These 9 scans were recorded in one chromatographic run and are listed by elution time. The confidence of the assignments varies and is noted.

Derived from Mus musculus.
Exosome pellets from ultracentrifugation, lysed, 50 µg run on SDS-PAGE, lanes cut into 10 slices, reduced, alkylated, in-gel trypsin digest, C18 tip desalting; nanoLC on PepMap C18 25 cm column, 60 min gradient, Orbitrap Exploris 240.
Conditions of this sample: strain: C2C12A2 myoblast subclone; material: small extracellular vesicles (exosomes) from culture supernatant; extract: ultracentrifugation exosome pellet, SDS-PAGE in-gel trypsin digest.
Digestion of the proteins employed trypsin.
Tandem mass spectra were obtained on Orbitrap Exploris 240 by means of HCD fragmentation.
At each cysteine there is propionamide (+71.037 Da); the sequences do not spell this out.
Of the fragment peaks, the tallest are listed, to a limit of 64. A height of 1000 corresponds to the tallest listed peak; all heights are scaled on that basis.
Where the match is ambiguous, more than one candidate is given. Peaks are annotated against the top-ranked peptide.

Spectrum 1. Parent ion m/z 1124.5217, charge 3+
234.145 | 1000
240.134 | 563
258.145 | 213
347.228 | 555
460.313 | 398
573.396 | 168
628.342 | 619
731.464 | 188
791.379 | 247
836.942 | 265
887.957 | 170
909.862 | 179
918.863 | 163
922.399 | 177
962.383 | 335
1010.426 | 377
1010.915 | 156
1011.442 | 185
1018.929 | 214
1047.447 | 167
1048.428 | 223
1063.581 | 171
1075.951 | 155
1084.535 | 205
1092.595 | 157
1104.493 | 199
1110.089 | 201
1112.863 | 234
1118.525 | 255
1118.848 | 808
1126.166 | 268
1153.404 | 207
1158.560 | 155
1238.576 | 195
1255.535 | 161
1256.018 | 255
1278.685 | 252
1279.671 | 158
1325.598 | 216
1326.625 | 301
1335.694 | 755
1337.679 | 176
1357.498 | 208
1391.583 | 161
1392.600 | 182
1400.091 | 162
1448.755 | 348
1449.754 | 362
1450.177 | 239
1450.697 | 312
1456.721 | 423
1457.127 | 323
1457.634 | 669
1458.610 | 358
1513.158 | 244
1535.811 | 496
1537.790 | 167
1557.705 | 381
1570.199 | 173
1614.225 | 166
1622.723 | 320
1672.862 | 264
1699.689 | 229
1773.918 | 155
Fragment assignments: -
Assignment: unidentified

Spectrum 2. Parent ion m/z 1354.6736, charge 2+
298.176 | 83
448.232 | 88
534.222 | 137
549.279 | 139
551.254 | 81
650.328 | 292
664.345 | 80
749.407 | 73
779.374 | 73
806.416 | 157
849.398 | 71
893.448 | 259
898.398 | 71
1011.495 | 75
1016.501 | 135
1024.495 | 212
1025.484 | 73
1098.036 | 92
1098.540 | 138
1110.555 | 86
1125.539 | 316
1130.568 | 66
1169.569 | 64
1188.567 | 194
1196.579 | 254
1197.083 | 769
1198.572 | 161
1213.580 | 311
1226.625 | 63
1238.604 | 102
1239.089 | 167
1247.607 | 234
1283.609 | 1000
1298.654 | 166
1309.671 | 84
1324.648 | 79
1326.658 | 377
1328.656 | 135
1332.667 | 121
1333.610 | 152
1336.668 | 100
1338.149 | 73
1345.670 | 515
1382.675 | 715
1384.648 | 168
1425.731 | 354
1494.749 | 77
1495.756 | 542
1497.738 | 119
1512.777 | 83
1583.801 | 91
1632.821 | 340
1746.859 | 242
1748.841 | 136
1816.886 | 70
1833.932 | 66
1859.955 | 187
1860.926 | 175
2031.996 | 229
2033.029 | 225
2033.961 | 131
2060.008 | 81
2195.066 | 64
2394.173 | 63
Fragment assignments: y13 at 1309.671 | y14 +W at 1495.756 | y15 +H at 1632.821 | y16 +N at 1746.859 | y17 +L at 1859.955 | y19 +GD at 2031.996 | y19^2+ at 1016.501 | y20 +Y at 2195.066 | y20^2+ at 1098.036 | y22^2+ +PT at 1197.083 | y23^2+ +T at 1247.607 | b8 at 849.398 | b11 +LNH at 1213.580 | y22-17^2+ at 1188.567 | y23-18^2+ at 1238.604 | y23-17^2+ at 1239.089 | b3-18 at 298.176 | p-18^2+ at 1345.670 | int. PTYGD at 534.222 | y20^2+ isotope at 1098.540
Assignment: LTTPTYGDLNHWVSATMSGVTTSLR [toss-up]

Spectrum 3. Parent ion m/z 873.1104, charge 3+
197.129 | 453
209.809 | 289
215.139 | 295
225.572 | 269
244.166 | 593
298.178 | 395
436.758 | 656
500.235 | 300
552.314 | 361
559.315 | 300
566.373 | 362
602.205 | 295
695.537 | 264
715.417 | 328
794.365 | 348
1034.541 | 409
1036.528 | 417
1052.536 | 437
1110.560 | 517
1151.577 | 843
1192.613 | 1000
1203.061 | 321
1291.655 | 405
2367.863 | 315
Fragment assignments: y5 at 559.315 | y7 +GV at 715.417 | y10 +TMS at 1034.541 | y12 +SA at 1192.613 | y13 +V at 1291.655 | y20^2+ at 1052.536 | y22^2+ +PT at 1151.577 | b2 +LT at 215.139 | b2-18 at 197.129 | b3-18 at 298.178
Assignment: LTTPTYGDLNHLVSATMSGVTT[-18.0106]SLR [long shot]; LTTPTYGDLNHLVSATMSGVT[-18.0106]TSLR [long shot]; LTTPTYGDLNHLVSATMSGVTTS[-18.0106]LR [long shot]
These differ only in where the modification sits.

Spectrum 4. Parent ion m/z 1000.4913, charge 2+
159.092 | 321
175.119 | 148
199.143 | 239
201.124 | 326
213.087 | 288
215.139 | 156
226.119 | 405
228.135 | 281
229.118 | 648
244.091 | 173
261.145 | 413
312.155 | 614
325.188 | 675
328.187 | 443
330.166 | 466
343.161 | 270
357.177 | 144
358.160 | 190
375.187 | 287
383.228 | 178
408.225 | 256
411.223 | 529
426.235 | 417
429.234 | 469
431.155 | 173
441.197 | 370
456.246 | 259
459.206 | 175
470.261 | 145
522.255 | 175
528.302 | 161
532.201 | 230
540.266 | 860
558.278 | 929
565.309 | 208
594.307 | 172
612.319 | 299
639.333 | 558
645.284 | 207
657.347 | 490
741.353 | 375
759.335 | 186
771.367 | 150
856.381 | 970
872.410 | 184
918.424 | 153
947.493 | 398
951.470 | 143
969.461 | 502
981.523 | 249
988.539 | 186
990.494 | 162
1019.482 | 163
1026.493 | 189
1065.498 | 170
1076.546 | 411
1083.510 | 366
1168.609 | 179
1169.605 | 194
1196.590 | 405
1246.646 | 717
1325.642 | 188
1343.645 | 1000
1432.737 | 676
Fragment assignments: y2 +LE at 261.145 | y4 +GG at 375.187 | y8 at 918.424 | y9 +T at 1019.482 | y12 +PQV at 1343.645 | b3 +ETV at 330.166 | b4 +V at 429.234 | b5 +E at 558.278 | b6 +V at 657.347 | b9 +PQV at 981.523 | y4-18 at 357.177 | y5-18 at 470.261 | y12-18 at 1325.642 | b2-18 at 213.087 | b3-18 at 312.155 | b4-18 at 411.223 | b5-18 at 540.266 | b6-18 at 639.333 | int. IGG at 228.135 | int. VPQ at 325.188 | int. VVE at 328.187 | int. DIGG at 343.161 | int. EDI at 358.160 | int. PQVT at 426.235 | int. WED at 431.155 | int. TWED at 532.201 | int. PQVTW at 612.319 | int. PQVTWE at 741.353 | W immonium at 159.092
Assignment: ETVVEVPQVTWEDIGGLE [very likely]
Intensity explained: 53%
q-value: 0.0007
From protein: Transitional endoplasmic reticulum ATPase (Vcp, Q01853)

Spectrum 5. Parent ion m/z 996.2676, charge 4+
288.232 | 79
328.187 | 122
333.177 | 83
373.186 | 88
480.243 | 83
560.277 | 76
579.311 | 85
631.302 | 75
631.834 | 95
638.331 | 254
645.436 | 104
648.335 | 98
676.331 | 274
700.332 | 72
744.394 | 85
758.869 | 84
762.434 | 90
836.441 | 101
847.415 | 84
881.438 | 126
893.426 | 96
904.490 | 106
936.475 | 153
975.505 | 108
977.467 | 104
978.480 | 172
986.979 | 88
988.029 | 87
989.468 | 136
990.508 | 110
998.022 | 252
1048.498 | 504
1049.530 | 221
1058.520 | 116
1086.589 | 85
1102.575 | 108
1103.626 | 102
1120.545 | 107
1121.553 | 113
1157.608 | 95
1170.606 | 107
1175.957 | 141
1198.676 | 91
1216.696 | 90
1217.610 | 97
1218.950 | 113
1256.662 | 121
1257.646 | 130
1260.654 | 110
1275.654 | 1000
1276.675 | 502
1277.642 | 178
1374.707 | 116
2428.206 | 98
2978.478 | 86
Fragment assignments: y3 +DAK at 333.177 | y4 +F at 480.243 | y5 +V at 579.311 | y8 +TQQ at 936.475 | y11 +PEL at 1275.654 | y11^2+ at 638.331 | y30^3+ at 1102.575 | b5 at 676.331 | b8 +PGF at 977.467 | b9 +A at 1048.498 | y11-18 at 1257.646 | a5 at 648.335 | int. PGFA at 373.186
Assignment: LHFFMPGFAPLTSRGSQQYRALTVPELTQQVFDAK as its M+1 isotope [very likely]
Intensity explained: 37%
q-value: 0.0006
From protein: Tubulin beta-5 chain (Tubb5, P99024)

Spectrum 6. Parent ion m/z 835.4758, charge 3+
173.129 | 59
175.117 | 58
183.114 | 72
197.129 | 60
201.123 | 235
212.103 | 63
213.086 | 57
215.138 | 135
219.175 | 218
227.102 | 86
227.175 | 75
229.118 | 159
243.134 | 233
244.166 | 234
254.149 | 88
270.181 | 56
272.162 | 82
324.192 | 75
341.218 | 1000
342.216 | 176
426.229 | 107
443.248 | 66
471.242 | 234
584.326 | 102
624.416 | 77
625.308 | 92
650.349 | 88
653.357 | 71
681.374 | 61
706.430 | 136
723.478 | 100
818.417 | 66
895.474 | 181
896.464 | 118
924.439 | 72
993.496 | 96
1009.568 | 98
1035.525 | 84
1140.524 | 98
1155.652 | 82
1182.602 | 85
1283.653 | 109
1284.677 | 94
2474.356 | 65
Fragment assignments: y2 +PK at 244.166 | y3 +P at 341.218 | y6 +GII at 624.416 | y7 +V at 723.478 | b2 +EV at 229.118 | b4 +IE at 471.242 | b5 +L at 584.326 | b6 +P at 681.374 | b3-18 at 324.192 | b9-17 at 993.496 | a2 at 201.123 | a4 at 443.248 | int. LT-18 at 197.129 | int. N[+0.9840]P at 213.086 | int. LT at 215.138 | int. PE at 227.102 | int. II at 227.175 | int. IE at 243.134 | int. VGI at 270.181
Assignment: EVIELPLTN[+0.9840]PELFQRVGIIPPK as its M+1 isotope [toss-up]; EVIELPLTNPELFQ[+0.9840]RVGIIPPK as its M+1 isotope [long shot]; EVIELPLTNPELFQRVGIIPPK as its M+2 isotope [long shot]
Either deamidation, or the instrument picked a heavier isotope.
From protein: 26S proteasome regulatory subunit 10B (Psmc6, P62334)

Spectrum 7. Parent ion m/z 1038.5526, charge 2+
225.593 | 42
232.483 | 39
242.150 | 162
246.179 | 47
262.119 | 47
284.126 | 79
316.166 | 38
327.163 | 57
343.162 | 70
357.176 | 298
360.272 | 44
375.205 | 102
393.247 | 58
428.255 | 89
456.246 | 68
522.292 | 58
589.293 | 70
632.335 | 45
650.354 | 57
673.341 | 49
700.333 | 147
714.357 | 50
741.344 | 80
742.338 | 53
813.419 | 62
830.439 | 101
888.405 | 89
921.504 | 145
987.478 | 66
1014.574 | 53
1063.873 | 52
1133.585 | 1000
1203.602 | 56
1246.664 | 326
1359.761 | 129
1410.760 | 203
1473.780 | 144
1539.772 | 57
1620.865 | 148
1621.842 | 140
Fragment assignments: y2 +VK at 246.179 | y3 +F at 393.247 | y4 +E at 522.292 | y5 +Q at 650.354 | y8 +ASL at 921.504 | y10 +PD at 1133.585 | y11 +L at 1246.664 | y12 +L at 1359.761 | y13 +N at 1473.780 | y14 +F at 1620.865 | b2 +LQ at 242.150 | b3 +D at 357.176 | b4 +V at 456.246 | b7 +FNL at 830.439 | y5-18 at 632.335 | b6-17 at 700.333 | b7-17 at 813.419 | int. FN at 262.119 | int. PDA at 284.126 | int. QDV at 343.162 | int. FNL at 375.205
Assignment: LQDVFNLLPDASLQEFVK [near certain]
Intensity explained: 71%
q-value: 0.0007
From protein: 26S proteasome non-ATPase regulatory subunit 7 (Psmd7, P26516)

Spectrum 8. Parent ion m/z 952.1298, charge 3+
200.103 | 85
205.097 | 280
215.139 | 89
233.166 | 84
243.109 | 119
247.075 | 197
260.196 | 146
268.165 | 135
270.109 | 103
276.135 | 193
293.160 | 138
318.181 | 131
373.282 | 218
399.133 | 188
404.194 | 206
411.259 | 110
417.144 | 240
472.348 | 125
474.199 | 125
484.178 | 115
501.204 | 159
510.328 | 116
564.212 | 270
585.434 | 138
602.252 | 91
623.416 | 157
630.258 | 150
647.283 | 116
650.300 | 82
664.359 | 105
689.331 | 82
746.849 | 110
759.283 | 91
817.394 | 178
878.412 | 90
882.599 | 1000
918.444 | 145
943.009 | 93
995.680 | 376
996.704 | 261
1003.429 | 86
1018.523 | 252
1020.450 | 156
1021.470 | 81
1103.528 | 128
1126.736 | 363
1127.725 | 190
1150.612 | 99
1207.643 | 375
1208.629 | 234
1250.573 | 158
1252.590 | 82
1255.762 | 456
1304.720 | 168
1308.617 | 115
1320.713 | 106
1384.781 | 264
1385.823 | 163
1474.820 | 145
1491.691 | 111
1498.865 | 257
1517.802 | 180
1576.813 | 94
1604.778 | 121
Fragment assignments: y6 at 689.331 | y8 +GA at 817.394 | y9 +T at 918.444 | y11 +GQ at 1103.528 | y12 +F at 1250.573 | b3 +[+27.9949]-SGP at 270.109 | b5 +FG at 474.199 | b6 +Q at 602.252 | b9 +LFR at 1018.523 | b13 at 1491.691 | b14 +I at 1604.778
Assignment: [+27.9949]-SGPFGQLFRPDNFIFGQTGAGNNWAK [toss-up]

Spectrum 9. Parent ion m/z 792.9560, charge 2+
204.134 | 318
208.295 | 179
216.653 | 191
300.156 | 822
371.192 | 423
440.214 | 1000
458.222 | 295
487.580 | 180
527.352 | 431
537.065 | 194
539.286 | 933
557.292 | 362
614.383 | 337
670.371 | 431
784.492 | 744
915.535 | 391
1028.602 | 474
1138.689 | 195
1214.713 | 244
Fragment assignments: y2 +GK at 204.134 | y5 +PIL at 527.352 | y6 +S at 614.383 | y8 +GL at 784.492 | y9 +M at 915.535 | y10 +I at 1028.602 | y12 +SV at 1214.713 | b3 +[+27.9949]-SAL at 300.156 | b4 +A at 371.192 | b5 +S at 458.222 | b6 +V at 557.292 | b7 +I at 670.371 | b5-18 at 440.214 | b6-18 at 539.286
Assignment: [+27.9949]-SALASVIMGLSPILGK [very likely]
Intensity explained: 88%
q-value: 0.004
From protein: Serine/threonine-protein phosphatase 2A 65 kDa regulatory subunit A alpha isoform (Ppp2r1a, Q76MZ3)